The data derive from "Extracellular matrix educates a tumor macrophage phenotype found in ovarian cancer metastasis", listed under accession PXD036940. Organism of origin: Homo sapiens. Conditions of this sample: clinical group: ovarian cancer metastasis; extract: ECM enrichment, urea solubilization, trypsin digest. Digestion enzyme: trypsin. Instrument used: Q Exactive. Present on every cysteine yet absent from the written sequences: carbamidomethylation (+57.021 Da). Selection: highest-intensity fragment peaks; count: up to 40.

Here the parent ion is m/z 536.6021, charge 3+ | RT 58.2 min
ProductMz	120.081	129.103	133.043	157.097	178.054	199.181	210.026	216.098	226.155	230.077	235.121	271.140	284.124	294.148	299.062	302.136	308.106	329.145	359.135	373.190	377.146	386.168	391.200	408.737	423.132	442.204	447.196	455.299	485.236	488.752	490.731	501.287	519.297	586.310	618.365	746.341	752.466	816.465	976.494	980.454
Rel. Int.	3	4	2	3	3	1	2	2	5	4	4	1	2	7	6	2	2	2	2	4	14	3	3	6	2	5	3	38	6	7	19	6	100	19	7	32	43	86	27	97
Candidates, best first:
#1 VGVNDFCPTVPKM(+15.99)K (99%)
Monoisotopic mass: 1606.7847 Da | Error: -0.2 ppm | Bonds covered: 7 of 13 | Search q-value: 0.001 | From protein: Asporin (ASPN, Q9BXN1) | Species: Homo sapiens | Residues whose order the peaks leave open: V1-G2, V3-D5, P8-T9, P11-K12, M13-K14
Assigned peaks:
294.148  y2 +M(+15.99)K
519.297  y4 +PK
618.365  y5 +V
816.465  y7 +PT
408.737  y7²⁺
976.494  y8 +C
488.752  y8²⁺
157.097  b2 +VG
485.236  b5 +VND
455.299  y4-CH4SO
501.287  y4-H2O
752.466  y7-CH4SO
129.103  a2
226.155  internal-PK
230.077  internal-ND
271.140  internal-GVN
308.106  internal-FC
329.145  internal-VND
373.190  internal-PKM(+15.99)
377.146  internal-NDF
386.168  internal-GVND
423.132  internal-DFC
120.081  imm. F
133.043  imm. C(cam)